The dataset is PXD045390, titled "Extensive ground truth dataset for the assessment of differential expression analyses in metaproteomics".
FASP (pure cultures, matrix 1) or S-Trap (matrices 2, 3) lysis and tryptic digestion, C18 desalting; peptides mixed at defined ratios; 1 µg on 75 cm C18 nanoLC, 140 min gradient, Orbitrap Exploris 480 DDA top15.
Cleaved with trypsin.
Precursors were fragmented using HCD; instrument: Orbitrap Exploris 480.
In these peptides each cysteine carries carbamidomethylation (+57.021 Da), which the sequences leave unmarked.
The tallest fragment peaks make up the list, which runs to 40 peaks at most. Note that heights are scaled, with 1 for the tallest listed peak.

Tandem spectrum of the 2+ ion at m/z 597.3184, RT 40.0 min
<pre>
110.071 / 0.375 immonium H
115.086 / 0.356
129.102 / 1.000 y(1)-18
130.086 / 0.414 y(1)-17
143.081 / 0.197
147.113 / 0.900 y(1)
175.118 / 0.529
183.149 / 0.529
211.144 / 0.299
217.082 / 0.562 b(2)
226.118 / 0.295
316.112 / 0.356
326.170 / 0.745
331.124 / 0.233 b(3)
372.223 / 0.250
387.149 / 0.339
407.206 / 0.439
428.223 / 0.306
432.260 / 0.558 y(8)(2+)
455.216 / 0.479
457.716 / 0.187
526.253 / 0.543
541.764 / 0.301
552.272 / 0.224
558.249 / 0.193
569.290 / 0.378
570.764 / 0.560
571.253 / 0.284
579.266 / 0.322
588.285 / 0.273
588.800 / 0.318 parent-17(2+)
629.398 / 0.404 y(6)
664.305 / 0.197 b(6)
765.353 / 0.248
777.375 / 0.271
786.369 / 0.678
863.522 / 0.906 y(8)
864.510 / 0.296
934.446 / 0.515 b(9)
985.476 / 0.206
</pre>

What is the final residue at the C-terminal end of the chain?
K, lysine.

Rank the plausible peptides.
TDNPHVQAALK
Reliability: near certain, 99%

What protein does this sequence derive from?
sn-glycerol-3-phosphate-binding periplasmic protein UgpB (RL2345, Q1MGT3, Rhizobium johnstonii), residues 348 to 358 (shared; other genes: 14).

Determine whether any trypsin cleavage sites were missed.
The peptide contains none.

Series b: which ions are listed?
b2, b3, b6 and b9.